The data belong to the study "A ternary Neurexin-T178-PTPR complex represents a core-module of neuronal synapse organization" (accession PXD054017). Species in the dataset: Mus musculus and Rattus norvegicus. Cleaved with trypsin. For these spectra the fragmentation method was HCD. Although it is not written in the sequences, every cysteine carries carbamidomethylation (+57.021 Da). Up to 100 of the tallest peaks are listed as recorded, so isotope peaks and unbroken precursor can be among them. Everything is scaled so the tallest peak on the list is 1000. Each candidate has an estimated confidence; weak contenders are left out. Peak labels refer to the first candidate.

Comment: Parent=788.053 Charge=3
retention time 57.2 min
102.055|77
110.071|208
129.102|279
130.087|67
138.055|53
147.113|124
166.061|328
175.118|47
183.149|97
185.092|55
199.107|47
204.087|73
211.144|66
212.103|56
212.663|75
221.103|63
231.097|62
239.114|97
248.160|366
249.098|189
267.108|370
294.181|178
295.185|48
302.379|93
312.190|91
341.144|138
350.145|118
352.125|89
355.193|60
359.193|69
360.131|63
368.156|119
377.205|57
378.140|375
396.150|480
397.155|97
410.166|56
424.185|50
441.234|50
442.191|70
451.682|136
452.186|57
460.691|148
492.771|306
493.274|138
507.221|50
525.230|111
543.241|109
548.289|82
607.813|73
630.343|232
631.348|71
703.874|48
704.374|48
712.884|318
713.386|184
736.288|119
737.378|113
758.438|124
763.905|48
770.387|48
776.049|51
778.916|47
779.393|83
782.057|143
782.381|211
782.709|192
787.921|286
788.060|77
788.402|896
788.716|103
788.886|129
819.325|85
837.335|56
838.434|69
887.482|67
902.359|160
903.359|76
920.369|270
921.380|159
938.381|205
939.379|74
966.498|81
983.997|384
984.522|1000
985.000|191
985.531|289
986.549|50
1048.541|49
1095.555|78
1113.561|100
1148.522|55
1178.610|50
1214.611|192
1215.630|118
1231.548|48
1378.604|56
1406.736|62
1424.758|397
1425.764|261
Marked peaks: immonium E (102.055), immonium H (110.071), y(1)-H2O+ (129.102), y(1)-NH3+ (130.087), y(1)+ (147.113), b(1)+ (166.061), internal PL-CO (183.149), internal TP (199.107), internal PL (211.144), internal PN (212.103), internal TE (231.097), a(2)+ (239.114), y(2)+ (248.160), b(2)-H2O+ (249.098), b(2)+ (267.108), internal TPL-H2O (294.181), internal TPL-H2O M+1 (295.185), internal TPL (312.190), internal EPN (341.144), internal PEK (355.193), y(3)-H2O+ (359.193), b(6)-NH3++ (360.131), a(3)+ (368.156), y(3)+ (377.205), b(3)-H2O+ (378.140), b(3)+ (396.150), b(3)+ M+1 (397.155), b(7)-H2O++ (410.166), internal PLTE (441.234), internal TEPN (442.191), b(8)-H2O++ (460.691), y(9)++ (492.771), y(9)++ M+1 (493.274), internal PNETT (543.241), y(10)-H2O++ (548.289), y(11)++ (607.813), y(6)+ (630.343), y(6)+ M+1 (631.348), y(13)-H2O++ (703.874), y(13)-NH3++ (704.374), y(13)++ (712.884), y(13)++ M+1 (713.386), b(6)+ (736.288), y(7)+ (758.438), p-NH3+++ (782.381), p-NH3+++ M+1 (782.709), p+++ (788.060), b(7)-H2O+ (819.325), b(7)+ (837.335), y(8)+ (887.482), b(8)-H2O+ (920.369), b(8)-H2O+ M+1 (921.380), b(8)+ (938.381), b(8)+ M+1 (939.379), y(18)++ (983.997), y(9)+ (984.522), y(9)+ M+1 (985.531), y(9)+ M+2 (986.549), y(10)-H2O+ (1095.555), y(10)+ (1113.561), b(10)+ (1148.522), y(11)+ (1214.611), y(11)+ M+1 (1215.630), b(11)-H2O+ (1231.548), b(12)+ (1378.604), y(13)-H2O+ (1406.736), y(13)+ (1424.758), y(13)+ M+1 (1425.764)
Rank 1: (+27.99)-HTEPNETTPLTEPEKGPVETK [moderate, 80%]; HT(+27.99)EPNETTPLTEPEKGPVETK [very weak, 5%]
The site of the modification is ambiguous.